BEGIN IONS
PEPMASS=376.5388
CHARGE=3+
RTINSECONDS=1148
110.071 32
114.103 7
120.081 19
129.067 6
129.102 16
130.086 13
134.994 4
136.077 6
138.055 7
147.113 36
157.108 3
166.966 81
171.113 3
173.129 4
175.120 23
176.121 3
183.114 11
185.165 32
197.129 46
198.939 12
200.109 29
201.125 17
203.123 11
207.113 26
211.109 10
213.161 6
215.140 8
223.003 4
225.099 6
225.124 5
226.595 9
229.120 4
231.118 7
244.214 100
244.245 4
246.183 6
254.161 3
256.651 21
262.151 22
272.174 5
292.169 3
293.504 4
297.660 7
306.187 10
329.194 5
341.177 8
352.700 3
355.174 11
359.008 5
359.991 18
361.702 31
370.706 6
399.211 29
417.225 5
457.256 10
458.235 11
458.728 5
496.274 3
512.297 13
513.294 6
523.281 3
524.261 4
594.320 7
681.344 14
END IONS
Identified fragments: [(175.120, "y1+"), (272.174, "y2+"), (329.194, "y3+"), (457.256, "y4+"), (594.320, "y5+"), (297.660, "y5++"), (681.344, "y6+"), (341.177, "y6++"), (458.235, "y8++"), (213.161, "b2+"), (157.108, "y1-H2O+"), (254.161, "y2-H2O+"), (185.165, "a2+"), (110.071, "imm. H"), (120.081, "imm. F")]
Sequences that fit:
1) VISFSHQGPR (confidence 99%)
Modified residues: none
Intensity explained: 21%
Neutral mass: 1126.595 Da

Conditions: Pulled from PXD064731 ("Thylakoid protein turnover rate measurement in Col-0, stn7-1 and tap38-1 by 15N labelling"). Material from Arabidopsis thaliana was analysed. Experimental condition: strain: Col-0; genotype: wild type; treatment: 15N metabolic labelling. The enzyme used for digestion was trypsin. MS/MS on Orbitrap Exploris 240, fragmentation by HCD.